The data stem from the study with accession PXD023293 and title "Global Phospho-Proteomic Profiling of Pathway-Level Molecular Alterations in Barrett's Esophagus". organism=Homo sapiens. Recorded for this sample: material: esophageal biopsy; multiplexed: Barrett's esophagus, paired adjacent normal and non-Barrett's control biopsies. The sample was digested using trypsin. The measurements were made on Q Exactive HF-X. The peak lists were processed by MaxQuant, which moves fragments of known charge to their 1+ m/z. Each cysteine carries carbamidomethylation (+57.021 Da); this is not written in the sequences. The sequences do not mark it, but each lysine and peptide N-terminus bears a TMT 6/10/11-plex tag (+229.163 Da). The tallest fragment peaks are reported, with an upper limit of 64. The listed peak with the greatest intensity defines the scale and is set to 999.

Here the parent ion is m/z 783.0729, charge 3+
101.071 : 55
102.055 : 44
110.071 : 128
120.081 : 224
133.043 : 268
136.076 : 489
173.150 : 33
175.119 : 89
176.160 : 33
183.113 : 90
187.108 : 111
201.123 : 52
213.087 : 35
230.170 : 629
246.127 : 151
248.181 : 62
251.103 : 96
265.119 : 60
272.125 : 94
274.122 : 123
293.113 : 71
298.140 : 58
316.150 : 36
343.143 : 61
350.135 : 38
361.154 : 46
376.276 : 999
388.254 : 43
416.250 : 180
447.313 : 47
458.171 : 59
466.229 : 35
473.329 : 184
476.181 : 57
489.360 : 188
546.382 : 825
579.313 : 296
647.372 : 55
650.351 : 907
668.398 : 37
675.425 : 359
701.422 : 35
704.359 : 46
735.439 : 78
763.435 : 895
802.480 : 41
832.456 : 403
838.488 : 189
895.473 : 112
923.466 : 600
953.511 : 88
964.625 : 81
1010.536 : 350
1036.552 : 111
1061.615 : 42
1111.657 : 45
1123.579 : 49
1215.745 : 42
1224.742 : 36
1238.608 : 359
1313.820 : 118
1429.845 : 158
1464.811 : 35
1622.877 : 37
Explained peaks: 376.276: y1 +K | 489.360: y2 +I | 546.382: y3 +G | 675.425: y4 +E | 838.488: y5 +Y | 953.511: y6 +D | 1010.536: y7 +G | 416.250: b1 +W | 579.313: b2 +Y | 650.351: b3 +A | 763.435: b4 +I | 923.466: b5 +C | 1036.552: b6 +L | 1123.579: b7 +S | 1238.608: b8 +D | 704.359: y11-17^2 | 388.254: a1 | 735.439: a4 | 895.473: a5 | 183.113: int(LS-18) | 201.123: int(LS) | 246.127: int(IC-28) | 265.119: int(YE-28) | 272.125: int(DVG) | 274.122: int(IC) | 293.113: int(YE) | 298.140: int(LSD-18) | 316.150: int(LSD) | 343.143: int(CLS-18) | 350.135: int(YEG) | 361.154: int(CLS) | 476.181: int(CLSD) | 102.055: immonium E | 133.043: immonium C(cam) | 136.076: immonium Y | 230.170: whole tag
ID: WYAICLSDVGDYEGIK
Reliability: 99%
Modified residues: only the fixed ones | Error: -0.1 ppm | Matched intensity: 79% | Bond coverage: 15 of 15 | Species: Homo sapiens | Neutral mass: 2346.197 Da